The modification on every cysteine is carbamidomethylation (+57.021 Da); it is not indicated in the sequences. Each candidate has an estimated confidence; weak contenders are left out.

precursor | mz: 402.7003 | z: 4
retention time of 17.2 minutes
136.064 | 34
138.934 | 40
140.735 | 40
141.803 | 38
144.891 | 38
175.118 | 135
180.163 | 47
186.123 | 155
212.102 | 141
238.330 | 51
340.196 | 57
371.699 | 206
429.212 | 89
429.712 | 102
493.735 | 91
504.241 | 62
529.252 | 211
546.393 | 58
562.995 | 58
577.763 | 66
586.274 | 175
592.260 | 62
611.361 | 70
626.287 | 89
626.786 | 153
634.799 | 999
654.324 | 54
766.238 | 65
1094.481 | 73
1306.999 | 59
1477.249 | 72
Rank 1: PGGKPNAEDANRPER
Assignment confidence: near certain
Competing matches: none
Modifications: none
Calculated mass: 1606.7812 Da
Error: -5.6 ppm
Matched intensity: 69%
From protein: Glucosamine-6-phosphate deaminase (Fjoh_2381, A5FHB8)
Location: 341-355
Precursor neutral mass: 1606.772 Da
Fragment matches: 634.799 [y11^2], 529.252 [y9^2], 371.699 [y6^2], 586.274 [y10^2], 186.123 [internal GK], 212.102 [b3], 175.118 [y1], 493.735 [y8^2], 626.287 [y11-NH3^2], 429.212 [y7^2], 577.763 [y10-NH3^2], 340.196 [b4], 654.324 [y5-NH3]

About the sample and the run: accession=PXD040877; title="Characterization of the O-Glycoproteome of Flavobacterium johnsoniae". The specimen is from Flavobacterium johnsoniae UW101. Experimental condition: strain: UW101; material: soluble fraction; extract: SDS-PAGE gel bands, trypsin digest. enzyme=trypsin. Run on Orbitrap Fusion Lumos.